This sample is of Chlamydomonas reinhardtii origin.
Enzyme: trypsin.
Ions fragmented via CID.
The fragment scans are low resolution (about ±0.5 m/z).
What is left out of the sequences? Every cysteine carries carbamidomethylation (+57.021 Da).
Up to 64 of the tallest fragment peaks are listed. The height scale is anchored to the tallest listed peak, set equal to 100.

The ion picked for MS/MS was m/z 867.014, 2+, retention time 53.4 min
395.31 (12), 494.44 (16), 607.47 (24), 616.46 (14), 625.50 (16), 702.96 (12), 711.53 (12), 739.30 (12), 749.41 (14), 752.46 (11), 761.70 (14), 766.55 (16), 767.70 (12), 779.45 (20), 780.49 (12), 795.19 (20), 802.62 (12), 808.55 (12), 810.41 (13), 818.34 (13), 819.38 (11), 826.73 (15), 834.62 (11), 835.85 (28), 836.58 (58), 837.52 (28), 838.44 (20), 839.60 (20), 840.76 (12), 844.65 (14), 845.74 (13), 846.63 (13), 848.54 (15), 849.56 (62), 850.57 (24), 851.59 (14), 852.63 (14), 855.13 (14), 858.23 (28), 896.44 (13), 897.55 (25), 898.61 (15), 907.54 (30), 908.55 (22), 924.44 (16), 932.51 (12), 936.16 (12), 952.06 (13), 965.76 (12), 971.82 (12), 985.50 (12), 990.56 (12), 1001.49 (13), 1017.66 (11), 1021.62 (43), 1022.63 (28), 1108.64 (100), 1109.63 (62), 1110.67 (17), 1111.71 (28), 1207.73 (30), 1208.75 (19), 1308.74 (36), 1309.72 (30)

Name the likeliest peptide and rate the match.
IVVITVSNAGYTLALAK [very strong]

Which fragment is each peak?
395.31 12 ?
494.44 16 ?
607.47 24 b6-18
616.46 14 y6
625.50 16 b6
702.96 12 ?
711.53 12 y14(2+)
739.30 12 ?
749.41 14 ?
752.46 11 ?
761.70 14 ?
766.55 16 ?
767.70 12 ?
779.45 20 y7
780.49 12 y7 isotope
795.19 20 ?
802.62 12 ?
808.55 12 b8-18
810.41 13 ?
818.34 13 ?
819.38 11 ?
826.73 15 ?
834.62 11 ?
835.85 28 ?
836.58 58 y8
837.52 28 y8 isotope
838.44 20 ?
839.60 20 ?
840.76 12 ?
844.65 14 ?
845.74 13 ?
846.63 13 ?
848.54 15 ?
849.56 62 ?
850.57 24 ?
851.59 14 ?
852.63 14 ?
855.13 14 ?
858.23 28 precursor-18(2+)
896.44 13 ?
897.55 25 b9
898.61 15 b9 isotope
907.54 30 y9
908.55 22 y9 isotope
924.44 16 ?
932.51 12 ?
936.16 12 ?
952.06 13 ?
965.76 12 ?
971.82 12 ?
985.50 12 ?
990.56 12 ?
1001.49 13 ?
1017.66 11 ?
1021.62 43 y10
1022.63 28 y10 isotope
1108.64 100 y11
1109.63 62 y11 isotope
1110.67 17 ?
1111.71 28 ?
1207.73 30 y12
1208.75 19 y12 isotope
1308.74 36 y13
1309.72 30 y13 isotope